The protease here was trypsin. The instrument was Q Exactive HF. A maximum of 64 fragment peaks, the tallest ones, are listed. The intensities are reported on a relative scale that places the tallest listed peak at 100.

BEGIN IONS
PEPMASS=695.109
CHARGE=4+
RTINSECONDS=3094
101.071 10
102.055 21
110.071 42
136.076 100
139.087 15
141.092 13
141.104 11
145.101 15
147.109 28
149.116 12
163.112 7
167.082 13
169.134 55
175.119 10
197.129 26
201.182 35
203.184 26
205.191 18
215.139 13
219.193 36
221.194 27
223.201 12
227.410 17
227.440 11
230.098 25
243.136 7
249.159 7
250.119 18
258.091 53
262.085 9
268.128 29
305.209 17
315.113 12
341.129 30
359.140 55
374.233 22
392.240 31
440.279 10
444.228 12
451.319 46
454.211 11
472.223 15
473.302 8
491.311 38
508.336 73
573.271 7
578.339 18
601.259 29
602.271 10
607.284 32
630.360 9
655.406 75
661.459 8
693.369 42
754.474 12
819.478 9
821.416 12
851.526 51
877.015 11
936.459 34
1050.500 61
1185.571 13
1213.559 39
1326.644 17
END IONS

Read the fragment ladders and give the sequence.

The 4+ precursor at m/z 695.109 corresponds to a neutral mass of 2776.407 Da.

The y series goes from the C-terminus, and its starting value is water plus a proton (19.018):
y1 451.319: +432.301 = K(+304.21)
y2 508.336: +57.017 = G
y3 655.406: +147.070 = F
y4 754.474: +99.068 = V
y5 851.526: +97.052 = P
Whole peptide (MH+) minus the last y ion: 1925.89 = a stretch that the mass alone does not identify

b series, read from the N-terminus, beginning at a proton (1.007):
b1 392.240: +391.233 = S with the terminal +304.21
b2 491.311: +99.071 = V
b3 578.339: +87.028 = S
b4 693.369: +115.030 = D
b5 821.416: +128.047 = Q
b6 936.459: +115.043 = D
b7 1050.500: +114.041 = N
b8 1213.559: +163.059 = Y
b9 1326.644: +113.085 = L/I

From b 1326.644, y 851.526 and the neutral mass: 600.25 = a stretch that the mass alone does not identify

Result: (+304.21)-SVSDQDNYL[600.25]PVFGK(+304.21), incomplete where a mass is shown. Mass does not tell L from I, so L stands for either.

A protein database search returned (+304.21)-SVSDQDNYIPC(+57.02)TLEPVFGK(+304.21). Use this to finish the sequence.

600.25 = PC(+57.02)TLE (calculated 600.258)
The peptide's calculated mass is 2776.420 Da.

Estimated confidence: 99%
Ion assignments:
* 101.07 = imm Q
* 102.06 = imm E
* 136.08 = imm Y
* 169.13 = int. PV-28
* 197.13 = int. PV
* 215.14 = int. TL
* 258.09 = int. PC(+57.02)
* 262.09 = int. C(+57.02)T
* 305.21 = tag ion
* 341.13 = int. PC(+57.02)T-18
* 359.14 = int. PC(+57.02)T
* 392.24 = b1
* 451.32 = y1
* 472.22 = int. IPC(+57.02)T
* 473.30 = b2-18
* 491.31 = b2
* 508.34 = y2
* 578.34 = b3
* 601.26 = int. PC(+57.02)TLE
* 655.41 = y3
* 693.37 = b4
* 754.47 = y4
* 821.42 = b5
* 851.53 = y5
* 936.46 = b6
* 1050.50 = b7
* 1185.57 = a8
* 1213.56 = b8
* 1326.64 = b9